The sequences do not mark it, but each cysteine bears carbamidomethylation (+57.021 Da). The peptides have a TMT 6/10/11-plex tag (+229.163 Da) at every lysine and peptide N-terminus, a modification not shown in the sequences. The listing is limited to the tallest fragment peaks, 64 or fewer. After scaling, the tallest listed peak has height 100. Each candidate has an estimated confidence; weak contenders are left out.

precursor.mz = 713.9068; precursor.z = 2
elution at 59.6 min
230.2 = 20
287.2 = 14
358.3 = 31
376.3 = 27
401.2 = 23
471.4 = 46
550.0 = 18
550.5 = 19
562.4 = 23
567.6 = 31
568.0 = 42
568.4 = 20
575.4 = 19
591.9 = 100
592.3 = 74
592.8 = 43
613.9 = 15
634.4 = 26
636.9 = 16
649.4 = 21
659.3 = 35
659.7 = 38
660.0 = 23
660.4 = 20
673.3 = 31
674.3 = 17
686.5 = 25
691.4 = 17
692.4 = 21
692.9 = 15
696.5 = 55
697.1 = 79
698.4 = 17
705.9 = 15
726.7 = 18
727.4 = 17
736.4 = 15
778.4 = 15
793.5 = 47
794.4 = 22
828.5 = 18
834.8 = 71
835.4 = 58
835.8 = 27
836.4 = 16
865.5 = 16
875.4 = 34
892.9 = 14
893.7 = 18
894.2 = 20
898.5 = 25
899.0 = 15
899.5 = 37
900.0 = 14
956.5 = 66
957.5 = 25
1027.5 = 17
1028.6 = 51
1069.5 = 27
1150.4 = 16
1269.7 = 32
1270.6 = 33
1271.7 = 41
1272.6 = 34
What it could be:
* GAIYGSSWK (0.99)
Formula: C61[13C]8H105N13[15N]2O17; Matched intensity: 23%; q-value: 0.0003; Precursor neutral mass: 1425.799 Da; Order not shown by the fragments: none
Peaks accounted for:
287.2  b1
358.3  b2
376.3  y1
471.4  b3
562.4  y2
634.4  b4
649.4  y3
691.4  b5
736.4  y4
778.4  b6
793.5  y5
794.4  y5 isotope
865.5  b7
956.5  y6
957.5  y6 isotope
1069.5  y7

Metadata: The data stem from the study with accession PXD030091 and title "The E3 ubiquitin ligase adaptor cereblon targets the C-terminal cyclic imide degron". The study's record names Homo sapiens and Bos taurus. Peptides were generated by digestion with trypsin. MS/MS on Orbitrap Fusion Lumos, fragmentation by CID. Fragment m/z values are accurate only to about 0.5.